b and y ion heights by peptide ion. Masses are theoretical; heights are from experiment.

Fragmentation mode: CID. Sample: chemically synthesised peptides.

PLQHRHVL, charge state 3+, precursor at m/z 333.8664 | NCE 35
132.102,8 = y1
211.144,4 = b2
231.170,10 = y2
238.634,2 = b4^2
316.685,3 = b5^2
339.203,2 = b3
368.229,2 = y3
385.214,100 = b6^2
395.228,17 = y6^2
434.749,43 = b7^2
451.770,50 = y7^2
524.330,2 = y4
632.363,2 = b5
661.389,2 = y5

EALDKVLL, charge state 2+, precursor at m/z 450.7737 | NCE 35
132.102,50 = y1
201.087,14 = b2
245.186,100 = y2
314.171,7 = b3
344.254,18 = y3
350.734,54 = y6^2
385.226,43 = b7^2
386.252,18 = y7^2
429.198,11 = b4
472.349,46 = y4
587.376,61 = y5
656.361,18 = b6
700.460,29 = y6
769.445,54 = b7

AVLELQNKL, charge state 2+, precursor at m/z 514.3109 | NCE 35
171.113,16 = b2
260.197,5 = y2
284.197,16 = b3
372.716,2 = y6^2
374.240,14 = y3
413.239,28 = b4
429.258,57 = y7^2
448.764,100 = b8^2
478.792,5 = y8^2
502.298,23 = y4
526.324,18 = b5
615.382,27 = y5
654.382,16 = b6
744.425,31 = y6
768.425,13 = b7
857.509,51 = y7
896.520,42 = b8

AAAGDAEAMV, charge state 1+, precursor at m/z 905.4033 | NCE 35
386.167,3 = b5
457.204,4 = b6
586.247,15 = b7
657.284,38 = b8
692.292,2 = y7
763.329,8 = y8
788.324,100 = b9

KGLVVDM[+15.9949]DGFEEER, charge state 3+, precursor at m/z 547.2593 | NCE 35
175.119,7 = y1
199.642,1 = b4^2
249.176,1 = b5^2
281.627,7 = y4^2
299.208,3 = b3
304.162,15 = y2
355.161,13 = y5^2
380.207,9 = b7^2
383.672,7 = y6^2
398.276,20 = b4
433.204,53 = y3
437.721,9 = b8^2
441.185,9 = y7^2
466.231,38 = b9^2
497.345,28 = b5
514.703,9 = y8^2
539.766,1 = b10^2
562.247,100 = y4
572.217,13 = y9^2
604.287,28 = b11^2
612.372,15 = b6
621.751,6 = y10^2
668.808,14 = b12^2
671.285,3 = y11^2
709.315,27 = y5
727.827,1 = y12^2
733.329,8 = b13^2
756.338,11 = y13^2
759.407,5 = b7
766.337,10 = y6
874.434,6 = b8
881.364,10 = y7
931.455,16 = b9
1078.524,5 = b10

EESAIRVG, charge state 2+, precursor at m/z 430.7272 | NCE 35
175.108,6 = y2
259.092,4 = b2
301.685,8 = y6^2
331.209,100 = y3
393.211,2 = b7^2
444.293,32 = y4
515.330,5 = y5
530.246,1 = b5
602.362,13 = y6
686.347,1 = b6